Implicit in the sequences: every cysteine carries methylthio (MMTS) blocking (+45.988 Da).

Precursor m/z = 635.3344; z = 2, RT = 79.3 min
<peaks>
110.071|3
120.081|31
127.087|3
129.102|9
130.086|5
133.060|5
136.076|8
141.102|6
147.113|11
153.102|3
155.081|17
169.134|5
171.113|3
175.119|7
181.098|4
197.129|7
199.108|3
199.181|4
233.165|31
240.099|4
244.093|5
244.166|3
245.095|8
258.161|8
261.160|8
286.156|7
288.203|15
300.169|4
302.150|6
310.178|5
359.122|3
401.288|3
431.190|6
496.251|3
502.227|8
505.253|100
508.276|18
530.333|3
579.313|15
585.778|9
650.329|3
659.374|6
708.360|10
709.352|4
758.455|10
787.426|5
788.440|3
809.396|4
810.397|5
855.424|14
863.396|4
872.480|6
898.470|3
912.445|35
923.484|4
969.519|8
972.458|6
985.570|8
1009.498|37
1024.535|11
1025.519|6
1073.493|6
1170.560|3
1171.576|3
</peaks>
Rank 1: FLPGFEAPTYK (prob. 0.99)
Molecular formula: C63H88N12O16 | Share of listed intensity explained: 64% | Backbone bonds with an ion: 8 of 10 | Source protein: 4-hydroxyphenylpyruvate dioxygenase (Hpd, P32755) | Residues: 156-166 | Organism: Rattus norvegicus | Residues the ladder does not order: F1-L2, P8-T9
Labelled peaks:
y1 +K	147.113
y2 +Y	310.178
y4 +PT	508.276
y5 +A	579.313
y6 +E	708.360
y7 +F	855.424
y8 +G	912.445
y9 +P	1009.498
y9^2	505.253
b2 +FL	261.160
y1-H2O	129.102
y1-NH3	130.086
y9-H2O^2	496.251
a2	233.165
internal-PG-CO	127.087
internal-PG	155.081
internal-PT-CO	171.113
internal-PT-H2O	181.098
internal-PT	199.108
internal-PGF	302.150
internal-PGFE	431.190
internal-PGFEA	502.227
F immonium	120.081
Y immonium	136.076

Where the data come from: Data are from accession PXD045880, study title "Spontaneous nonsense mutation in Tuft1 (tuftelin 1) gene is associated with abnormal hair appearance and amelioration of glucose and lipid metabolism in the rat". Source species: Rattus norvegicus. Recorded for this sample: strain: BXH6 recombinant inbred; material: liver; genotype: wild type. The enzyme used for digestion was trypsin. Note that the data were acquired on Orbitrap Exploris 480 with HCD fragmentation.